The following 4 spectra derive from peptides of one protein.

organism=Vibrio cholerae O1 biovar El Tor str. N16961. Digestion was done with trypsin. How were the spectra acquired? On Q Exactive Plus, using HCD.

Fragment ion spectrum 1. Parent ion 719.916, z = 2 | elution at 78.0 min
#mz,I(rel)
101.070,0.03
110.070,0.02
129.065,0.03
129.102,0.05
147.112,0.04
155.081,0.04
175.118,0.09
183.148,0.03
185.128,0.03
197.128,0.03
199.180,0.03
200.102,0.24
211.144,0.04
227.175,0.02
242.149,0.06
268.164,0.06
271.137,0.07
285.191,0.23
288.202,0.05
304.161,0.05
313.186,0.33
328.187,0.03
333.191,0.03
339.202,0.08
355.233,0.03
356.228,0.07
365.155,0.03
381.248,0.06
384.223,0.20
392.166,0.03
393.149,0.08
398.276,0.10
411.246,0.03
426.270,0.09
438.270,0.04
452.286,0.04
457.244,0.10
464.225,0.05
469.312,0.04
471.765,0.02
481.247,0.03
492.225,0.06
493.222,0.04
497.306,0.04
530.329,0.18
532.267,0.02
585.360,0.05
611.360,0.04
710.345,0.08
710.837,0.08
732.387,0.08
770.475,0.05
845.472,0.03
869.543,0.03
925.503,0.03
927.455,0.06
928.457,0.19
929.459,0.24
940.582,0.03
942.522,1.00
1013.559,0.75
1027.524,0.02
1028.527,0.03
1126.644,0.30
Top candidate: AGALIAPISIVEER - confident
Fragment matches: 175.12 -> y1; 304.16 -> y2; 532.27 -> y4; 732.39 -> y6; 845.47 -> y7; 942.52 -> y8; 471.77 -> y8^2+; 1013.56 -> y9; 1126.64 -> y10; 129.07 -> b2; 200.10 -> b3; 313.19 -> b4; 426.27 -> b5; 497.31 -> b6; 925.50 -> y8-NH3; 611.36 -> y11-H2O^2+; 101.07 -> a2; 285.19 -> a4; 398.28 -> a5; 469.31 -> a6; 183.15 -> PI-CO internal; 185.13 -> AL internal; 199.18 -> LI-CO internal; 211.14 -> PI internal; 227.18 -> LI internal; 242.15 -> GAL internal; 355.23 -> GALI internal

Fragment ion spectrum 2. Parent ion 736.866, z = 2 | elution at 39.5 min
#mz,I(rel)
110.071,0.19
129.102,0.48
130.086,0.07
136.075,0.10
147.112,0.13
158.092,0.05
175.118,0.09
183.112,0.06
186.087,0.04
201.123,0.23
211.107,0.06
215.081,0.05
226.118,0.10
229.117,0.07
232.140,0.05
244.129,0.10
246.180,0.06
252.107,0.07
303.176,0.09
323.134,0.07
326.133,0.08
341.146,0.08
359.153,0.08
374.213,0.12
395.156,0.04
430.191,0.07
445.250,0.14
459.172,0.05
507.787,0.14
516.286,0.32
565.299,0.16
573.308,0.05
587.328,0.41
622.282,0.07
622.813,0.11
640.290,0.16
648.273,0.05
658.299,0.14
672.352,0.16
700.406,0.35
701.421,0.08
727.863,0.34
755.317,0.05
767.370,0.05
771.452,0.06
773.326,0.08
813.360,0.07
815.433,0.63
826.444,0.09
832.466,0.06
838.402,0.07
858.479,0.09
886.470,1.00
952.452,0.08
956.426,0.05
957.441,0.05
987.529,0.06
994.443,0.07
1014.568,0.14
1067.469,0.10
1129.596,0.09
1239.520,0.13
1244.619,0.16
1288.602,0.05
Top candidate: EVDDKADLAAAAAGR - confident
Fragment matches: 175.12 -> y1; 232.14 -> y2; 303.18 -> y3; 374.21 -> y4; 445.25 -> y5; 516.29 -> y6; 587.33 -> y7; 700.41 -> y8; 815.43 -> y9; 886.47 -> y10; 1014.57 -> y11; 507.79 -> y11^2+; 1129.60 -> y12; 565.30 -> y12^2+; 1244.62 -> y13; 622.81 -> y13^2+; 672.35 -> y14^2+; 229.12 -> b2; 459.17 -> b4; 658.30 -> b6; 773.33 -> b7; 957.44 -> b9; 158.09 -> y1-NH3; 211.11 -> b2-H2O; 326.13 -> b3-H2O; 640.29 -> b6-H2O; 755.32 -> b7-H2O; 201.12 -> a2; 727.86 -> parent-H2O^2+; 244.13 -> DK internal; 359.15 -> DDK internal; 430.19 -> DDKA internal

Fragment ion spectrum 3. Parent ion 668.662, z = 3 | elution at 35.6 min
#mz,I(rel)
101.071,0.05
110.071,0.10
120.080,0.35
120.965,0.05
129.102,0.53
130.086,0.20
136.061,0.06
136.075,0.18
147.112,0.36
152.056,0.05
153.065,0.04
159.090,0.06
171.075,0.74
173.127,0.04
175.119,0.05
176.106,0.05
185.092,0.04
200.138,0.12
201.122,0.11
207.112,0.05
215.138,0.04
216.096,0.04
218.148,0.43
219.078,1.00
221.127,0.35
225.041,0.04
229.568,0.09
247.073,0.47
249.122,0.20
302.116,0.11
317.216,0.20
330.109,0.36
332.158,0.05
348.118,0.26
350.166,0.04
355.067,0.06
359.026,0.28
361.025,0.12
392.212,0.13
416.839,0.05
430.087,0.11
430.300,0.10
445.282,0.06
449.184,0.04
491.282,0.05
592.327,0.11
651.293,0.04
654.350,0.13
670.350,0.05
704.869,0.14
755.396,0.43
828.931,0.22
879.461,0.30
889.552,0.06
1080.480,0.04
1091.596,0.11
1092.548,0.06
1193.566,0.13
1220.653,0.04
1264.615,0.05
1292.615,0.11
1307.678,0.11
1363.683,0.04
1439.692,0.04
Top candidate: DMTFTTSESDGRFVLVAK - confident
Fragment matches: 147.11 -> y1; 218.15 -> y2; 317.22 -> y3; 430.30 -> y4; 889.55 -> y8; 445.28 -> y8^2+; 1220.65 -> y11; 1307.68 -> y12; 654.35 -> y12^2+; 704.87 -> y13^2+; 755.40 -> y14^2+; 828.93 -> y15^2+; 879.46 -> y16^2+; 247.07 -> b2; 348.12 -> b3; 129.10 -> y1-H2O; 130.09 -> y1-NH3; 200.14 -> y2-H2O; 201.12 -> y2-NH3; 330.11 -> b3-H2O; 219.08 -> a2; 221.13 -> TF-CO internal; 249.12 -> TF internal; 332.16 -> TFT-H2O internal; 350.17 -> TFT internal; 120.08 -> F immonium

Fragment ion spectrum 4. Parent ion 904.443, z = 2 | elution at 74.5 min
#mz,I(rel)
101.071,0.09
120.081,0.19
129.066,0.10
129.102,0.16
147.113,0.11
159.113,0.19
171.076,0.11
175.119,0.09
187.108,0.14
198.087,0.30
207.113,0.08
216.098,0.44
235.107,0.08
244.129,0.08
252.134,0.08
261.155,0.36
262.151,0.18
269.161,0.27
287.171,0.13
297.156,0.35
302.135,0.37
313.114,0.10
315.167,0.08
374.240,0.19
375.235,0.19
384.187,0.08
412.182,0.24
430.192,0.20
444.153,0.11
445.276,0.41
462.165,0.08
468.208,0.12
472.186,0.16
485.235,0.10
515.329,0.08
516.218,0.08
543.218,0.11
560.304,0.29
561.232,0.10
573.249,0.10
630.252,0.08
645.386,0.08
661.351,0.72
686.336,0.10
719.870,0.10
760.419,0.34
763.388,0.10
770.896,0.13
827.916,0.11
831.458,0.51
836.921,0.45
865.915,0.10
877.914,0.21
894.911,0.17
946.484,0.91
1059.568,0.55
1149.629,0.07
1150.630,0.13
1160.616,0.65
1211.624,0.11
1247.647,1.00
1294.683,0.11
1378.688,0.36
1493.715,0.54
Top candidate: GASVDMSTLDAVTDALNK - confident
Fragment matches: 147.11 -> y1; 261.16 -> y2; 374.24 -> y3; 445.28 -> y4; 560.30 -> y5; 661.35 -> y6; 760.42 -> y7; 831.46 -> y8; 946.48 -> y9; 1059.57 -> y10; 1160.62 -> y11; 1247.65 -> y12; 1378.69 -> y13; 1493.72 -> y14; 129.07 -> b2; 216.10 -> b3; 315.17 -> b4; 430.19 -> b5; 561.23 -> b6; 129.10 -> y1-H2O; 244.13 -> y2-NH3; 198.09 -> b3-H2O; 297.16 -> b4-H2O; 412.18 -> b5-H2O; 543.22 -> b6-H2O; 630.25 -> b7-H2O; 101.07 -> a2; 287.17 -> a4; 159.11 -> SV-CO internal; 187.11 -> SV internal; 302.14 -> SVD internal

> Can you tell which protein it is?
Protein translocase subunit SecD (secD, Q9KTY7).

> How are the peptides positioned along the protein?
GASVDMSTLDAVTDALNK (42-59), DMTFTTSESDGRFVLVAK (198-215), EVDDKADLAAAAAGR (285-299), AGALIAPISIVEER (428-441).

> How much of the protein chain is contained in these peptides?
A total of 65 of 617 residues (11%).